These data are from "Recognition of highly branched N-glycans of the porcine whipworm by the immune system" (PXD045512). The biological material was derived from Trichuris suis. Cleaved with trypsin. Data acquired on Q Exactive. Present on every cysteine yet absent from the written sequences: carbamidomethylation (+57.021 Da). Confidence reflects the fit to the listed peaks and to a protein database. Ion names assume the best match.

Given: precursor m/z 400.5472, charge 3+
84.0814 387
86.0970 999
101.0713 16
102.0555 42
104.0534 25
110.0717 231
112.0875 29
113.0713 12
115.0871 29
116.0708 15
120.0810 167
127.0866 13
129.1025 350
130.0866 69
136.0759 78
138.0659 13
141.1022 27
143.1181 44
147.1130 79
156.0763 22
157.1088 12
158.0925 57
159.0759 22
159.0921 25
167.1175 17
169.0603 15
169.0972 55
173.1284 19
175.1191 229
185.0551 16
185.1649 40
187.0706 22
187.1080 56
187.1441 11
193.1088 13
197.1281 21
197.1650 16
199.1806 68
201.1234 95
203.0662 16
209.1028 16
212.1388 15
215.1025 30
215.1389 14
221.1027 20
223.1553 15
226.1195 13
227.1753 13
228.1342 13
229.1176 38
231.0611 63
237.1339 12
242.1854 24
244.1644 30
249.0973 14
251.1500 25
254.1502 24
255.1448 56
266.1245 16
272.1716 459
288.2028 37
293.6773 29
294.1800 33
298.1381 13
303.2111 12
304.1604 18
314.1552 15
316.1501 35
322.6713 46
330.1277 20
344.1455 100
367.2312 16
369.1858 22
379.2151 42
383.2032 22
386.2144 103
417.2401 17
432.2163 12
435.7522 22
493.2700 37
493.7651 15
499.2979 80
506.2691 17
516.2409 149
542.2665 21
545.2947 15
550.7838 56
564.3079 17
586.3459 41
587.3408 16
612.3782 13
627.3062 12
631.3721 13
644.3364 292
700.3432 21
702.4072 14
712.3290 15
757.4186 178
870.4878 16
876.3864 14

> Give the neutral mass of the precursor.
Neutral mass = 3 × (m/z − 1.00728) = 1198.620 Da.

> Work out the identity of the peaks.
y1 +R 175.1191, y2 +P 272.1716, y4 +DE 516.2409, y5 +K 644.3364, y5^2+ 322.6713, y6 +I 757.4186, y6^2+ 379.2151, y7^2+ +I 435.7522, y8^2+ +D 493.2700, y9^2+ +D 550.7838, b2 +VD 215.1025, b3 +D 330.1277, y1-H2O 157.1088, y1-NH3 158.0925, y2-NH3 255.1448, y3-H2O 383.2032, y5-NH3 627.3062, y5-NH3^2+ 314.1552, y9-NH3^2+ 542.2665, a2 187.1080, int(II-CO) 199.1806, int(DI-CO) 201.1234, int(DD-CO) 203.0662, int(II) 227.1753, int(DI) 229.1176, int(DD) 231.0611, int(IK) 242.1854, int(DDI) 344.1455, imm K-NH3 84.0814, imm L/I 86.0970, imm E 102.0555, imm R-NH3 112.0875

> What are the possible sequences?
VDDIIKDEPR
P(correct): 99%

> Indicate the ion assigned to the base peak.
m/z 86.0970 is assigned as imm L/I, that is, the immonium ion of leucine or isoleucine.